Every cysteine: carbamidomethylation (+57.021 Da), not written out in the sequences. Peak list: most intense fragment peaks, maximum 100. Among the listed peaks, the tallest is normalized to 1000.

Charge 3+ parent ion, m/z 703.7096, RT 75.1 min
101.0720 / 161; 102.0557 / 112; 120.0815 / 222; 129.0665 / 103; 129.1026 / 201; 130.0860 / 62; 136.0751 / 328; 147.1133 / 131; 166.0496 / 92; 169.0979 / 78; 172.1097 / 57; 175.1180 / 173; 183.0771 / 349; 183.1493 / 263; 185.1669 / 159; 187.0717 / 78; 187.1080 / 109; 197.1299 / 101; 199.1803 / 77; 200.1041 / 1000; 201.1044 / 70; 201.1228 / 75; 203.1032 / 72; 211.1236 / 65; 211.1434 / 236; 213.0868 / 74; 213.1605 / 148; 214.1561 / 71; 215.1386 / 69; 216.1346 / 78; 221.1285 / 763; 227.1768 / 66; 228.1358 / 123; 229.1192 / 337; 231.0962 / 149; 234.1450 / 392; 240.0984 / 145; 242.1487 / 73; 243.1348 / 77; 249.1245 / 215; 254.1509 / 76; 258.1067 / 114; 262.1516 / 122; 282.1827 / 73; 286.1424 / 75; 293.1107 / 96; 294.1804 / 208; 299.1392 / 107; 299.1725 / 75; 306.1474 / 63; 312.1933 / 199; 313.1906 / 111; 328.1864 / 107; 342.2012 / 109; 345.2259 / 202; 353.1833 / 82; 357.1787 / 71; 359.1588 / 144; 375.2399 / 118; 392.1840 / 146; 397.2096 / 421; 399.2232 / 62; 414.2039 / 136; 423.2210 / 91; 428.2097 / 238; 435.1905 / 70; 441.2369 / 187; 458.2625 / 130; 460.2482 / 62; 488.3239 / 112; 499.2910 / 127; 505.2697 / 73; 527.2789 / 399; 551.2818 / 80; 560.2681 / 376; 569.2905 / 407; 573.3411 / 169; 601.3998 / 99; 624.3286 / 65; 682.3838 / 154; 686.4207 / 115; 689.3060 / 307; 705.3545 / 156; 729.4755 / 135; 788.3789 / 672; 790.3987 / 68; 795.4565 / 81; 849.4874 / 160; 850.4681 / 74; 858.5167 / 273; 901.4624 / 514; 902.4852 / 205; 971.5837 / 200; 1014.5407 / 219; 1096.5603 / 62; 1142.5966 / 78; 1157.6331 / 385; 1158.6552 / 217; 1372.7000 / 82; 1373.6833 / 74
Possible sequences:
1. AQIDVPLTEQLIVEYYSK, 0.99
Mods: none | Molecular formula: C97H153N21O31 | Calculated mass: 2108.1041 Da | Precursor error: +1.3 ppm | Explained intensity: 41% | Bond coverage: 15 of 17 | Species: Mycobacterium tuberculosis | Observed mass: 2108.107 Da
Matched peaks:
- Q immonium, 101.0720
- E immonium, 102.0557
- y1-H2O, 129.1026
- y1-NH3, 130.0860
- Y immonium, 136.0751
- y1, 147.1133
- a2, 172.1097
- b2-NH3, 183.0771
- b2, 200.1041
- y2-H2O, 216.1346
- y2, 234.1450
- b3, 313.1906
- int. IDV, 328.1864
- int. IVE, 342.2012
- y3, 397.2096
- b4, 428.2097
- b5, 527.2789
- y4, 560.2681
- int. PLTEQ, 569.2905
- b6, 624.3286
- y5, 689.3060
- y6, 788.3789
- y7, 901.4624
- y8, 1014.5407
- y9, 1142.5966
- y11, 1372.7000

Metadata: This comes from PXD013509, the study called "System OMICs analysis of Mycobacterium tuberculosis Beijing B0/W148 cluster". The sample originates from Mycobacterium tuberculosis. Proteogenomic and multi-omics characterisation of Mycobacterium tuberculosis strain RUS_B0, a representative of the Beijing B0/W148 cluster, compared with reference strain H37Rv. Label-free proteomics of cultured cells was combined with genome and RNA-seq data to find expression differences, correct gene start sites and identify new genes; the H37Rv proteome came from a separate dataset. Conditions of this sample: material: cells; medium: Middlebrook 7H9 with OADC; extract: whole-cell lysate, in-gel trypsin digest. Proteins were subjected to digestion with trypsin. Instrument of acquisition: Q Exactive.